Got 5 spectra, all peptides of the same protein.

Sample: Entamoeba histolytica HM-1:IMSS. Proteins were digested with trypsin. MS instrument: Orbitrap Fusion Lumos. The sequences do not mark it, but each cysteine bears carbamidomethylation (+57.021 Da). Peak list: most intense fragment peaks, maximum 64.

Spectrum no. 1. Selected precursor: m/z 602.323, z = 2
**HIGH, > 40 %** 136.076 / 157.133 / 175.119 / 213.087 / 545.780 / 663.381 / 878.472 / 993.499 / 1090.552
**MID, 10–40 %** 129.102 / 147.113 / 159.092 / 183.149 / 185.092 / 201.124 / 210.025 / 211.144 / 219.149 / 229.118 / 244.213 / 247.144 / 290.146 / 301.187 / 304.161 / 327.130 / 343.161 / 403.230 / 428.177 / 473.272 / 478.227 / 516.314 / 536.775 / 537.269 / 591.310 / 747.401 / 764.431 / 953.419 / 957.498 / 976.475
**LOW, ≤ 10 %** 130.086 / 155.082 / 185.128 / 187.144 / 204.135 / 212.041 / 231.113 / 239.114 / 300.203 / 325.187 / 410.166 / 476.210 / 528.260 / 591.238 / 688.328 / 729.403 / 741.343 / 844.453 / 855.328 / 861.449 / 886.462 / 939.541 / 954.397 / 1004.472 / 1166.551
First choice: IPDNTFILDR (prob. 99%)
Explained peaks: 175.119: y1, 290.146: y2, 403.230: y3, 516.314: y4, 663.381: y5, 764.431: y6, 878.472: y7, 993.499: y8, 1090.552: y9, 545.780: y9++, 211.144: b2, 688.328: b6, 747.401: y6-NH3, 861.449: y7-NH3, 976.475: y8-NH3, 536.775: y9-H2O++, 537.269: y9-NH3++, 183.149: a2, 185.092: int PD-CO, 201.124: int LD-CO, 213.087: int PD, 229.118: int LD, 327.130: int PDN, 428.177: int PDNT

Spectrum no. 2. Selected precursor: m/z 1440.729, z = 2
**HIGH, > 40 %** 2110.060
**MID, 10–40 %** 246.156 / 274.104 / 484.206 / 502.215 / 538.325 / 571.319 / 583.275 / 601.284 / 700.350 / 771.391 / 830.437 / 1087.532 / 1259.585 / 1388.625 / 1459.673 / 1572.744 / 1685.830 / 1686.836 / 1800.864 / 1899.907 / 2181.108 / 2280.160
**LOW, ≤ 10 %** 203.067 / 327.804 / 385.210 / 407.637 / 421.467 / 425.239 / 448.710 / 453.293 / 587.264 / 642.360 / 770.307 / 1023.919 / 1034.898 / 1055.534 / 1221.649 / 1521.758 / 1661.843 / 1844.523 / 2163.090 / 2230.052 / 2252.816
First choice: SDAIDVVAPLVDIIAEGDQESTAPIDAR (prob. 99%)
Explained peaks: 246.156: y2, 571.319: y5, 642.360: y6, 830.437: y8, 1087.532: y10, 1259.585: y12, 1388.625: y13, 1459.673: y14, 1572.744: y15, 1685.830: y16, 1800.864: y17, 1899.907: y18, 2110.060: y20, 1055.534: y20++, 2181.108: y21, 2280.160: y22, 203.067: b2, 274.104: b3, 502.215: b5, 601.284: b6, 700.350: b7, 771.391: b8, 2163.090: y21-H2O, 484.206: b5-H2O, 583.275: b6-H2O, 385.210: int DVVA, 425.239: int PLVD, 538.325: int PLVDI, 1686.836: y16 isotope

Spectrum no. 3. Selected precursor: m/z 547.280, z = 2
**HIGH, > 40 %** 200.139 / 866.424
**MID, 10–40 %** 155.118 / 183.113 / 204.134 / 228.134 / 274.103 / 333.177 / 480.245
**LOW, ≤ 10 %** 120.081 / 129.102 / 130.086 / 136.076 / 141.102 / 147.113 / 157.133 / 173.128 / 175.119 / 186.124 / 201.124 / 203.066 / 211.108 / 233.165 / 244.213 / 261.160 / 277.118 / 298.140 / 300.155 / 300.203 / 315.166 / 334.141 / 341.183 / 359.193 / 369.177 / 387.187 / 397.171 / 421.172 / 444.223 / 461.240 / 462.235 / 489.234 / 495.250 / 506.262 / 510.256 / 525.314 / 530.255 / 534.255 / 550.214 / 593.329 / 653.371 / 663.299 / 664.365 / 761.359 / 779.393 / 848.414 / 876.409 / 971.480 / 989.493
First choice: NISDAIFEGK (prob. 99%)
Explained peaks: 147.113: y1, 204.134: y2, 333.177: y3, 480.245: y4, 593.329: y5, 664.365: y6, 779.393: y7, 866.424: y8, 228.134: b2, 315.166: b3, 129.102: y1-H2O, 130.086: y1-NH3, 186.124: y2-H2O, 462.235: y4-H2O, 848.414: y8-H2O, 211.108: b2-NH3, 298.140: b3-NH3, 200.139: a2, 173.128: int IS-CO, 183.113: int IS-H2O, 201.124: int IS, 203.066: int SD, 233.165: int IF-CO, 261.160: int IF, 274.103: int SDA, 277.118: int FE, 300.155: int DAI, 334.141: int FEG, 387.187: int ISDA, 461.240: int AIFE, 120.081: Imm-F

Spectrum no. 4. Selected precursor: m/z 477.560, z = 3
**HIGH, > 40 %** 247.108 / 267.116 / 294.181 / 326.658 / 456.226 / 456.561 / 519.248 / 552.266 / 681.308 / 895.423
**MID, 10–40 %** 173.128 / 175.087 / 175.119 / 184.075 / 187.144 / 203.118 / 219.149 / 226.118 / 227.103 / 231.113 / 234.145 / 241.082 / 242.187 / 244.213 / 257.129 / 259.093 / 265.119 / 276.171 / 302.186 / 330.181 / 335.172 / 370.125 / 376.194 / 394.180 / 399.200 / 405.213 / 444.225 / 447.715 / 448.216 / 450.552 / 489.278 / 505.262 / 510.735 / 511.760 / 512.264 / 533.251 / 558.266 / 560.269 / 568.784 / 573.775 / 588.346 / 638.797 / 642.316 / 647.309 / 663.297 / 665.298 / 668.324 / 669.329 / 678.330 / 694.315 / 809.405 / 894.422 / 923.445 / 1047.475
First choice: M[Oxidation]FVNNKEEEFK (prob. 99%)
Explained peaks: 294.181: y2, 552.266: y4, 681.308: y5, 809.405: y6, 923.445: y7, 519.248: y8++, 568.784: y9++, 642.316: y10++, 394.180: b3, 276.171: y2-H2O, 405.213: y3-H2O, 663.297: y5-H2O, 510.735: y8-NH3++, 560.269: y9-NH3++, 231.113: b2-CH4SO, 330.181: b3-CH4SO, 444.225: b4-CH4SO, 558.266: b5-CH4SO, 267.116: a2, 456.226: prec-CH4SO+++, 456.561: prec-CH4SO+++ isotope

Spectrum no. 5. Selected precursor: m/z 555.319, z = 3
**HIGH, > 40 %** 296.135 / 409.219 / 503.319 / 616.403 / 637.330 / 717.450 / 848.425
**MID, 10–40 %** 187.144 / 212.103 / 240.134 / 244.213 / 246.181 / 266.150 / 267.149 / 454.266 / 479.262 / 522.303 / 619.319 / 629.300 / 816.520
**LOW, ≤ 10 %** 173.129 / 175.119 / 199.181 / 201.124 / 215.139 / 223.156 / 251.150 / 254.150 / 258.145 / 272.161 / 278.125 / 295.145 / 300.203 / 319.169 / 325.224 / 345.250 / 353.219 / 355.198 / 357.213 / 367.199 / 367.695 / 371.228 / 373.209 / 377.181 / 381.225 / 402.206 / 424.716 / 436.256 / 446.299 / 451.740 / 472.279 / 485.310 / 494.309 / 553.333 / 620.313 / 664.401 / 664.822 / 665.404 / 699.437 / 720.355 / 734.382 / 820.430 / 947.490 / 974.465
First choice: SAHILDPNVTLGTVVK (prob. 99%)
Explained peaks: 246.181: y2, 345.250: y3, 173.129: y3++, 446.299: y4, 503.319: y5, 616.403: y6, 717.450: y7, 816.520: y8, 296.135: b3, 409.219: b4, 522.303: b5, 637.330: b6, 319.169: b6++, 734.382: b7, 367.695: b7++, 848.425: b8, 424.716: b8++, 947.490: b9, 215.139: y4-NH3++, 485.310: y5-H2O, 699.437: y7-H2O, 278.125: b3-H2O, 619.319: b6-H2O, 381.225: a4, 494.309: a5, 820.430: a8, 201.124: int VT, 212.103: int PN, 223.156: int HI-CO, 240.134: int GTV-H2O, 251.150: int HI, 254.150: int TLG-H2O, 258.145: int GTV, 272.161: int TLG, 357.213: int GTVV, 371.228: int VTLG, 373.209: int TLGT, 479.262: int HILD

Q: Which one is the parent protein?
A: PPi-type phosphoenolpyruvate carboxykinase 1 (PEPCK1, C4LY96).

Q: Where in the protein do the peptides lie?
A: SDAIDVVAPLVDIIAEGDQESTAPIDAR (39-66), IPDNTFILDR (85-94), NISDAIFEGK (493-502), MFVNNKEEEFK (503-513), SAHILDPNVTLGTVVK (534-549).

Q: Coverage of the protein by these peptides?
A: The protein has 1151 residues and they cover 75 of them (7%).